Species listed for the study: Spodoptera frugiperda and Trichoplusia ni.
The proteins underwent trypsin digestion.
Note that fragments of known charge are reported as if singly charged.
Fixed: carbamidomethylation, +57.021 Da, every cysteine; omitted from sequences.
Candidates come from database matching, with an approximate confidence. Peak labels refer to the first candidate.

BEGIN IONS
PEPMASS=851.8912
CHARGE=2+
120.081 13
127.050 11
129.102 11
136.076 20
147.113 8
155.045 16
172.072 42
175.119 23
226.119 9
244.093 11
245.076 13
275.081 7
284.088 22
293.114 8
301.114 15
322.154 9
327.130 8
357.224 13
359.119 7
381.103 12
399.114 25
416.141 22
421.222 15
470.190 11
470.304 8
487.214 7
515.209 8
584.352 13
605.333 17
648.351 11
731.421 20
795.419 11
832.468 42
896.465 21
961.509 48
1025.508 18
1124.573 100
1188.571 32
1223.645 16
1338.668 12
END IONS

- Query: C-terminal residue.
  Arginine, R.

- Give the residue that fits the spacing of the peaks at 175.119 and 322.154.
  gap=147.035; residue=methionine (M) with oxidation; residue mass=147.035

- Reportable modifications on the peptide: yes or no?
  Yep: oxidation on M13.

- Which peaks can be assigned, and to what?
  175.12 [y1 +R], 322.15 [y2 +M[Oxidation]], 421.22 [y3 +V], 648.35 [y5 +NI], 795.42 [y6 +F], 896.47 [y7 +T], 1025.51 [y8 +E], 1188.57 [y9 +Y], 172.07 [b2 +GN], 301.11 [b3 +E], 416.14 [b4 +D], 515.21 [b5 +V], 357.22 [y3-CH4SO], 584.35 [y5-CH4SO], 731.42 [y6-CH4SO], 832.47 [y7-CH4SO], 961.51 [y8-CH4SO], 1124.57 [y9-CH4SO], 1223.65 [y10-CH4SO], 1338.67 [y11-CH4SO], 155.05 [b2-NH3], 284.09 [b3-NH3], 399.11 [b4-NH3], 487.21 [a5], 244.09 [internal NE], 245.08 [internal ED], 293.11 [internal YE], 359.12 [internal NED], 120.08 [Imm-F], 136.08 [Imm-Y]

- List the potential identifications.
  GNEDVYETFNIVM[Oxidation]R
Estimated probability: 0.99